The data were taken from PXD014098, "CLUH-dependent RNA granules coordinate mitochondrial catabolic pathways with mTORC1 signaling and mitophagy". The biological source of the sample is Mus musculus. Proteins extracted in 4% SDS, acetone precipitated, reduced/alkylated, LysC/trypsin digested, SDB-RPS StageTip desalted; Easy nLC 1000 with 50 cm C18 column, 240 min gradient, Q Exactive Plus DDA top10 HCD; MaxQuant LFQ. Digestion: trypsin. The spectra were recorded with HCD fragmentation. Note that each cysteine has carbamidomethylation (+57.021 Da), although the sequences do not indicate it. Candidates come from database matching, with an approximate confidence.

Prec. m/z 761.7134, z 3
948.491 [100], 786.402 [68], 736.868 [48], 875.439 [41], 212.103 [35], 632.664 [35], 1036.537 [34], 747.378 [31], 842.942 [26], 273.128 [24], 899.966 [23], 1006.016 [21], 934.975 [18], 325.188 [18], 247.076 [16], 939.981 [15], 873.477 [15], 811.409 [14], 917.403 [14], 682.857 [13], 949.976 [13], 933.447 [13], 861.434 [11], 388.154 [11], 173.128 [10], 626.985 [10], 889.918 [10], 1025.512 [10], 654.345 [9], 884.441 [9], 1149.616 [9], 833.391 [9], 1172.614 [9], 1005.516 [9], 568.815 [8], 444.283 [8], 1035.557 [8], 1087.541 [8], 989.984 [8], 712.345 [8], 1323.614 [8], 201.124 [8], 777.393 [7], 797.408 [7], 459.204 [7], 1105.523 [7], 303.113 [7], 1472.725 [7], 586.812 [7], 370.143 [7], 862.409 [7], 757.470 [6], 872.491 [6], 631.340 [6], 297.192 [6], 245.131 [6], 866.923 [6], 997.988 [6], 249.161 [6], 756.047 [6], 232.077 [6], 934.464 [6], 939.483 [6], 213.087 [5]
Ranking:
  [Formyl]-IMDPNIVGNEHYDVARGVQK	fair
Measured neutral mass: 2282.118 Da
What each peak is:
* 212.10 = int. PN
* 213.09 = int. DP
* 245.13 = a2
* 247.08 = int. MD
* 273.13 = b2
* 325.19 = int. PNI
* 370.14 = b3-H2O
* 388.15 = b3
* 586.81 = y10^2
* 632.66 = y17^3
* 736.87 = y13^2
* 757.47 = y7
* 777.39 = y14-H2O^2
* 786.40 = y14^2
* 811.41 = b7
* 842.94 = y15^2
* 872.49 = y8
* 899.97 = y16^2
* 939.48 = y17-H2O^2
* 939.98 = y17-NH3^2
* 948.49 = y17^2
* 1006.02 = y18^2
* 1035.56 = y9
* 1172.61 = y10
* 1472.73 = y13